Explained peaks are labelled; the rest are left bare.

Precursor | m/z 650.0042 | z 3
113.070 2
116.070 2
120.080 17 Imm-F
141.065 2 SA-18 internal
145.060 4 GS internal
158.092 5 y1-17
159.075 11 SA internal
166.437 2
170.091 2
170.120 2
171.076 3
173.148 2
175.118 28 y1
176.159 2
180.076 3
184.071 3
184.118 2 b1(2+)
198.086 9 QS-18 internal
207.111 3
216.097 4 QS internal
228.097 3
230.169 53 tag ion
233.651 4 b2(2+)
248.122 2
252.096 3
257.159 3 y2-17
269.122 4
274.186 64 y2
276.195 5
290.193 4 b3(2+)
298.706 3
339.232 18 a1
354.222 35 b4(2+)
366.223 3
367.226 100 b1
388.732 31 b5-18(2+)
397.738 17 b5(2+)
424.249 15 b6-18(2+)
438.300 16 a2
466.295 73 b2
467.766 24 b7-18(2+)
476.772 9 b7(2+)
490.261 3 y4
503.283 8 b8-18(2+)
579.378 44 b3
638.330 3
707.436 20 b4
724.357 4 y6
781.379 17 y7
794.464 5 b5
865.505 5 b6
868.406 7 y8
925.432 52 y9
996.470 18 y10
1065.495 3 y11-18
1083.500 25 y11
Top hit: (tmt)-HVLQSASAGSGSFTDVR
Match probability: 99%
Formula: C80[13C]4H135N24[15N]O28 | Intensity explained: 94% | Backbone bonds with an ion: 14 of 16 | Protein match: Fibronectin (Fn1, P04937) | Precursor neutral mass: 1946.991 Da | Residues whose order the peaks leave open: S12-F13, T14-D15

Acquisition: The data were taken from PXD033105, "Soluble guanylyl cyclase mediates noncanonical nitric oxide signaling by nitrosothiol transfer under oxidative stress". The study covers Mus musculus and Rattus norvegicus. The proteins had been digested by trypsin. Tandem mass spectra were obtained on Q Exactive HF.